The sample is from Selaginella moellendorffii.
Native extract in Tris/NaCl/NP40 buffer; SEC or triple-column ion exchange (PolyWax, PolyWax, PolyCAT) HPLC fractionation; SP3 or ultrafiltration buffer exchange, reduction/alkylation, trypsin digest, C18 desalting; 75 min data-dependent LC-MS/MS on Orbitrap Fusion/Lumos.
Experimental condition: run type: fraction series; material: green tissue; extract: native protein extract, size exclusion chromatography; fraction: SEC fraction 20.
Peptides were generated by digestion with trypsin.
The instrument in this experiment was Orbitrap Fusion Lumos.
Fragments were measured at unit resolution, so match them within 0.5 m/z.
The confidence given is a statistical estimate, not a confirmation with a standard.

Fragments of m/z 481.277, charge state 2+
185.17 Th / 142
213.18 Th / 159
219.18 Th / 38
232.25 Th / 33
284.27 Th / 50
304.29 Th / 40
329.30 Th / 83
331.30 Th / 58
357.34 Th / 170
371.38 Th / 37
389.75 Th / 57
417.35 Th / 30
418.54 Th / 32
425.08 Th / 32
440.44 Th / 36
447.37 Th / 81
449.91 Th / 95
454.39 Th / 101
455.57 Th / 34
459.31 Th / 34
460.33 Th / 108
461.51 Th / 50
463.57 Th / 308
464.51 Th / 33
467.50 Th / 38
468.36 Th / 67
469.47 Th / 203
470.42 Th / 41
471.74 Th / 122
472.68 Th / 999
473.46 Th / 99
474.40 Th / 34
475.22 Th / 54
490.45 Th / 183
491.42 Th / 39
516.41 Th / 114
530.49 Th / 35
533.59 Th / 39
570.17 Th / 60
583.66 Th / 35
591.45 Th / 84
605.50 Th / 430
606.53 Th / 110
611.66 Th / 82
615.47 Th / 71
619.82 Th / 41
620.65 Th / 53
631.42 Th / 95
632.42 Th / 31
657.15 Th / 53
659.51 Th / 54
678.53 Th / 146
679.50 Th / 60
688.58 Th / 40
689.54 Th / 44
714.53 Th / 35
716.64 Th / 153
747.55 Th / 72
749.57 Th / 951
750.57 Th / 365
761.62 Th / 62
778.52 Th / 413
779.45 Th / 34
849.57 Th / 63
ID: LVASTPFAR
Estimated confidence: confident
Cleavages seen: 5 of 8
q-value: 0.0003
Neutral mass: 960.539 Da
Peak labels:
m/z 185.17: a_2
m/z 213.18: b_2
m/z 284.27: b_3
m/z 371.38: b_4
m/z 454.39: b_5-H2O
m/z 455.57: b_5-H2O iso1
m/z 472.68: p-H2O++
m/z 490.45: y_4
m/z 491.42: y_4 iso1
m/z 591.45: y_5
m/z 678.53: y_6
m/z 679.50: y_6 iso1
m/z 688.58: a_7
m/z 716.64: b_7
m/z 749.57: y_7
m/z 750.57: y_7 iso1